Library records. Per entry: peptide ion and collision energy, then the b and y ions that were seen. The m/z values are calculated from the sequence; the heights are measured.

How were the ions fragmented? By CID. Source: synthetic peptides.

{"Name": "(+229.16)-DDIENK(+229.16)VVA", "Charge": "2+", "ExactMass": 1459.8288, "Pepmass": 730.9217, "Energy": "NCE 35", "peakList": [[345.197, 53, "b1"], [444.771, 1, "y6++"], [460.224, 32, "b2"], [501.313, 1, "y7++"], [558.827, 3, "y8++"], [573.308, 15, "b3"], [587.329, 48, "b6++"], [636.864, 73, "b7++"], [645.450, 9, "y4"], [686.398, 100, "b8++"], [702.351, 25, "b4"], [759.493, 14, "y5"], [816.394, 6, "b5"], [888.535, 9, "y6"], [1001.619, 24, "y7"], [1116.646, 64, "y8"]]}

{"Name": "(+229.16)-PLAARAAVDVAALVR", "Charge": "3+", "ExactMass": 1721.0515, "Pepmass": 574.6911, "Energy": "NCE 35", "peakList": [[175.119, 6, "y1"], [229.658, 11, "y4++"], [274.187, 1, "y2"], [327.223, 1, "b1"], [369.745, 17, "b5++"], [372.224, 8, "y7++"], [387.271, 2, "y3"], [405.263, 2, "b6++"], [421.758, 1, "y8++"], [440.307, 8, "b2"], [458.309, 7, "y4"], [490.316, 9, "b8++"], [511.344, 17, "b3"], [529.346, 14, "y5"], [547.830, 90, "b9++"], [582.381, 6, "b4"], [597.364, 13, "b10++"], [606.365, 10, "y12++"], [628.414, 64, "y6"], [632.882, 30, "b11++"], [641.883, 5, "y13++"], [668.401, 100, "b12++"], [698.425, 5, "y14++"], [724.943, 47, "b13++"], [738.482, 3, "b5"], [743.441, 21, "y7"], [774.477, 17, "b14++"], [842.509, 8, "y8"], [880.557, 2, "b7"], [913.547, 6, "y9"], [984.584, 9, "y10"], [1335.795, 2, "b12"]]}

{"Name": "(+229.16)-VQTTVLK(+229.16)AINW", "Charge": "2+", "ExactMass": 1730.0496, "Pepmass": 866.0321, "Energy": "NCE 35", "peakList": [[319.140, 1, "y2"], [329.239, 9, "b1"], [457.297, 9, "b2"], [558.345, 5, "b3"], [614.905, 49, "b7++"], [637.887, 4, "y9++"], [650.424, 60, "b8++"], [659.393, 9, "b4"], [701.916, 2, "y10++"], [706.966, 74, "b9++"], [758.461, 15, "b5"], [763.987, 100, "b10++"], [860.519, 2, "y5"], [871.545, 4, "b6"], [973.603, 13, "y6"], [1072.672, 7, "y7"], [1173.719, 5, "y8"], [1228.803, 3, "b7"], [1274.767, 8, "y9"], [1299.840, 3, "b8"], [1402.826, 10, "y10"], [1412.924, 1, "b9"]]}

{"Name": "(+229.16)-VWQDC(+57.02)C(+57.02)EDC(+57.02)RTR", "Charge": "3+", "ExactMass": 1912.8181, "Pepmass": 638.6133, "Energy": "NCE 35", "peakList": [[276.167, 5, "y2"], [296.653, 41, "y4++"], [329.239, 10, "b1"], [354.166, 5, "y5++"], [418.688, 2, "y6++"], [432.268, 1, "y3"], [498.703, 2, "y7++"], [515.318, 10, "b2"], [578.718, 100, "y8++"], [592.298, 9, "y4"], [643.377, 6, "b3"], [700.261, 2, "y10++"], [707.325, 2, "y5"], [758.403, 64, "b4"], [793.301, 17, "y11++"], [819.837, 12, "b10++"], [836.368, 1, "y6"], [870.360, 12, "b11++"], [918.434, 5, "b5"], [1078.465, 1, "b6"], [1207.507, 2, "b7"], [1322.534, 13, "b8"]]}

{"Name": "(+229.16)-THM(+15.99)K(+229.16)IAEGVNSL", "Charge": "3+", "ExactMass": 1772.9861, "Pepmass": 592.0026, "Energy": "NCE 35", "peakList": [[219.134, 4, "y2"], [331.218, 3, "b1"], [333.177, 7, "y3"], [468.277, 4, "b2"], [486.789, 15, "b4++"], [489.267, 4, "y5"], [543.331, 34, "b5++"], [578.849, 29, "b6++"], [580.348, 32, "y9++"], [618.309, 4, "y6"], [643.371, 47, "b7++"], [653.866, 3, "y10++"], [671.881, 32, "b8++"], [689.346, 22, "y7"], [721.416, 100, "b9++"], [722.395, 25, "y11++"], [778.437, 56, "b10++"], [802.430, 11, "y8"], [821.953, 11, "b11++"], [972.570, 4, "b4"]]}

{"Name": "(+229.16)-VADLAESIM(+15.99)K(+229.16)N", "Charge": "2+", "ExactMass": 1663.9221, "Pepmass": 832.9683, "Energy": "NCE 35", "peakList": [[329.239, 14, "b1"], [400.276, 10, "b2"], [490.319, 3, "y2"], [515.303, 100, "b3"], [575.821, 1, "y8++"], [628.387, 11, "b4"], [637.354, 1, "y3"], [699.424, 19, "b5"], [750.438, 7, "y4"], [766.942, 46, "b10++"], [915.498, 8, "b7"], [966.513, 6, "y6"], [1037.550, 6, "y7"], [1150.634, 44, "y8"], [1265.661, 7, "y9"], [1336.698, 11, "y10"]]}

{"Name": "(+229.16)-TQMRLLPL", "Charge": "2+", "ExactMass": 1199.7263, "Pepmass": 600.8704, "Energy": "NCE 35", "peakList": [[229.155, 35, "y2"], [331.218, 7, "b1"], [342.239, 2, "y3"], [373.713, 54, "b4++"], [430.255, 34, "b5++"], [435.765, 2, "y7++"], [459.276, 14, "b2"], [486.797, 100, "b6++"], [535.323, 50, "b7++"], [590.317, 7, "b3"], [611.424, 3, "y5"], [742.464, 7, "y6"], [746.418, 5, "b4"], [859.502, 6, "b5"], [870.523, 12, "y7"], [972.586, 41, "b6"]]}

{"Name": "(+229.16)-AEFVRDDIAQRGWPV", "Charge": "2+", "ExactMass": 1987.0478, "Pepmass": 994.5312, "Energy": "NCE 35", "peakList": [[301.207, 4, "b1"], [401.218, 2, "y3"], [430.250, 11, "b2"], [458.240, 2, "y4"], [521.277, 2, "y9++"], [531.775, 5, "b7++"], [577.318, 7, "b3"], [578.791, 5, "y10++"], [588.317, 5, "b8++"], [614.341, 4, "y5"], [623.835, 4, "b9++"], [676.387, 13, "b4"], [687.864, 11, "b10++"], [706.376, 2, "y12++"], [742.399, 7, "y6"], [765.915, 22, "b11++"], [779.910, 40, "y13++"], [794.426, 15, "b12++"], [813.437, 22, "y7"], [832.488, 16, "b5"], [844.431, 7, "y14++"], [887.465, 25, "b13++"], [926.521, 100, "y8"], [935.992, 31, "b14++"], [947.515, 95, "b6"], [1041.548, 64, "y9"], [1062.542, 93, "b7"], [1156.575, 11, "y10"], [1175.626, 7, "b8"], [1246.663, 4, "b9"], [1374.721, 4, "b10"]]}

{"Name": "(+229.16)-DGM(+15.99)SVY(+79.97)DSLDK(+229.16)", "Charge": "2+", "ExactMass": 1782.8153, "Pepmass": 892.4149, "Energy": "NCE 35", "peakList": [[345.197, 74, "b1"], [376.276, 92, "y1"], [402.219, 5, "b2"], [491.303, 13, "y2"], [525.241, 1, "y6++"], [549.254, 7, "b3"], [604.387, 6, "y3"], [618.292, 3, "y8++"], [636.286, 6, "b4"], [691.419, 100, "y4"], [720.320, 2, "y10++"], [735.354, 8, "b5"], [806.446, 13, "y5"], [978.384, 5, "b6"], [1049.475, 11, "y6"], [1093.411, 57, "b7"], [1148.544, 9, "y7"], [1180.443, 1, "b8"], [1235.576, 15, "y8"], [1293.527, 6, "b9"], [1382.611, 2, "y9"], [1408.554, 57, "b10"], [1439.633, 58, "y10"]]}

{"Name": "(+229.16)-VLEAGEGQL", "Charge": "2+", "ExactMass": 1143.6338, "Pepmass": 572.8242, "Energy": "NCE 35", "peakList": [[260.160, 4, "y2"], [317.182, 9, "y3"], [329.239, 9, "b1"], [442.323, 20, "b2"], [446.225, 4, "y4"], [503.246, 9, "y5"], [642.402, 32, "b4"], [699.424, 18, "b5"], [703.326, 6, "y7"], [816.410, 2, "y8"], [828.466, 100, "b6"], [885.488, 13, "b7"], [1013.547, 6, "b8"]]}

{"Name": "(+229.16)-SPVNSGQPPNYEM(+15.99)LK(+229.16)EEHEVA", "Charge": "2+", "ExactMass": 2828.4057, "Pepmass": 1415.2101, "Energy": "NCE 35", "peakList": [[513.323, 4, "b3"], [627.366, 8, "b4"], [713.310, 2, "y6"], [714.398, 6, "b5"], [771.420, 12, "b6"], [899.478, 100, "b7"], [965.975, 2, "y14++"], [996.531, 4, "b8"], [1030.004, 2, "y15++"], [1059.059, 2, "b15++"], [1070.568, 10, "y7"], [1102.031, 4, "y17++"], [1123.580, 6, "b16++"], [1159.052, 4, "y18++"], [1183.652, 4, "y8"], [1188.101, 17, "b17++"], [1207.627, 6, "b10"], [1257.113, 23, "y20++"], [1321.152, 27, "b19++"], [1330.687, 12, "y9"], [1370.690, 38, "b11"], [1459.730, 2, "y10"], [1499.733, 8, "b12"], [1622.793, 2, "y11"], [1736.836, 2, "y12"], [1833.889, 4, "y13"], [1930.942, 54, "y14"]]}

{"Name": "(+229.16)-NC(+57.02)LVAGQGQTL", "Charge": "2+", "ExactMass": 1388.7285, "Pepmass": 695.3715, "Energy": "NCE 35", "peakList": [[233.150, 6, "y2"], [344.213, 4, "b1"], [418.230, 6, "y4"], [504.244, 4, "b2"], [546.288, 10, "y5"], [603.310, 46, "y6"], [617.328, 17, "b3"], [674.347, 100, "y7"], [716.396, 79, "b4"], [773.415, 10, "y8"], [787.433, 52, "b5"], [844.455, 10, "b6"], [886.499, 4, "y9"], [972.513, 38, "b7"], [1029.535, 10, "b8"], [1046.530, 4, "y10"], [1157.594, 13, "b9"]]}

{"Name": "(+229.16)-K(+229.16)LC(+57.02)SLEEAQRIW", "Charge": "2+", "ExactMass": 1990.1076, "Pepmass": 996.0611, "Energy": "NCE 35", "peakList": [[474.282, 6, "y3"], [587.428, 32, "b1"], [595.354, 15, "b6++"], [602.341, 3, "y4"], [646.309, 3, "y10++"], [659.876, 24, "b7++"], [673.378, 36, "y5"], [695.394, 20, "b8++"], [700.512, 12, "b2"], [702.851, 1, "y11++"], [759.424, 32, "b9++"], [802.421, 33, "y6"], [837.474, 100, "b10++"], [860.543, 5, "b3"], [894.016, 28, "b11++"], [931.463, 10, "y7"], [947.575, 8, "b4"], [1044.547, 6, "y8"], [1060.659, 12, "b5"], [1131.579, 13, "y9"], [1189.702, 41, "b6"], [1291.610, 19, "y10"], [1318.744, 38, "b7"], [1389.781, 11, "b8"], [1404.694, 27, "y11"], [1517.840, 9, "b9"]]}

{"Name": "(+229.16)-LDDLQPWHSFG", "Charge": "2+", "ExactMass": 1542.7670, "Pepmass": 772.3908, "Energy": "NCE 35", "peakList": [[310.140, 1, "y3"], [343.254, 4, "b1"], [447.199, 15, "y4"], [458.281, 9, "b2"], [543.754, 2, "y9++"], [573.308, 41, "b3"], [601.267, 3, "y10++"], [617.825, 46, "b8++"], [633.278, 3, "y5"], [661.341, 84, "b9++"], [686.392, 15, "b4"], [730.331, 43, "y6"], [734.875, 30, "b10++"], [814.451, 100, "b5"], [858.389, 2, "y7"], [911.504, 5, "b6"], [971.473, 17, "y8"], [1086.500, 7, "y9"], [1097.583, 47, "b7"], [1201.527, 2, "y10"], [1234.642, 3, "b8"]]}